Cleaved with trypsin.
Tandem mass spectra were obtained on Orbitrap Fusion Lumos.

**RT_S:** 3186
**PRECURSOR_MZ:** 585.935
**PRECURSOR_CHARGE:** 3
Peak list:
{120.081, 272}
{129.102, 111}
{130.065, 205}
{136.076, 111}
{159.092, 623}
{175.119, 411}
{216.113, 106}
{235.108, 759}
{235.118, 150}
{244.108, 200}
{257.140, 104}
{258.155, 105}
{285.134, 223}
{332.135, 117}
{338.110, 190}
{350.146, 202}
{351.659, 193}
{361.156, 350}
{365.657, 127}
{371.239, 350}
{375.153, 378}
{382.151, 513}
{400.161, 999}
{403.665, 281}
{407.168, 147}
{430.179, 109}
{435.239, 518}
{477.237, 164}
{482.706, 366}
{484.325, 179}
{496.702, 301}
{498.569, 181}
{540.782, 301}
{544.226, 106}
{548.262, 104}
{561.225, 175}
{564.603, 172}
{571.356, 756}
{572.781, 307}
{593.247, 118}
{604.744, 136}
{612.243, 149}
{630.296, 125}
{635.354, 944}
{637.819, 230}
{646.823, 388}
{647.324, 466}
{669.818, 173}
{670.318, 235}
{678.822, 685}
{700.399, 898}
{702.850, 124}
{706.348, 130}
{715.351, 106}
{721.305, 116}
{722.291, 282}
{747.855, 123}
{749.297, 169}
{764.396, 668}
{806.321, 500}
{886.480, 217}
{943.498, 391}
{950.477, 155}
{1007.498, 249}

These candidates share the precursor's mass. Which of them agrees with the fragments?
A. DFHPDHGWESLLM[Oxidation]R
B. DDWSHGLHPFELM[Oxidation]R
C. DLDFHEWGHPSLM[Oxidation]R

A, which is DFHPDHGWESLLM[Oxidation]R. Matched b and y ions: 18 for A, 2 for B and 2 for C.

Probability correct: 0.99
Matched peaks: immonium F 120.081 | immonium W 159.092 | y(1) 175.119 | int GW-CO 216.113 | a(2) 235.108 | int HP 235.118 | int GW 244.108 | int FH-CO 257.140 | y(2)-CH4SO 258.155 | int FH 285.134 | int HPD 350.146 | y(3)-CH4SO 371.239 | b(6)²⁺ 375.153 | b(3)-H2O 382.151 | b(3) 400.161 | b(7)²⁺ 403.665 | int PDHG 407.168 | y(3) 435.239 | y(4)-CH4SO 484.325 | b(8)²⁺ 496.702 | y(12)³⁺ 498.569 | y(9)-CH4SO²⁺ 540.782 | b(9)²⁺ 561.225 | precursor-CH4SO³⁺ 564.603 | y(5)-CH4SO 571.356 | y(9)²⁺ 572.781 | int PDHGW 593.247 | b(10)²⁺ 604.744 | b(5) 612.243 | y(10)²⁺ 630.296 | y(5) 635.354 | y(11)-CH4SO²⁺ 646.823 | y(11)-CH4SO²⁺ isotope 647.324 | y(11)-H2O²⁺ 669.818 | y(11)-H2O²⁺ isotope 670.318 | y(11)²⁺ 678.822 | y(6)-CH4SO 700.399 | a(6) 721.305 | int PDHGWE 722.291 | b(6) 749.297 | y(6) 764.396 | b(7) 806.321 | y(7)-CH4SO 886.480 | y(8)-CH4SO 943.498 | y(7) 950.477 | y(8) 1007.498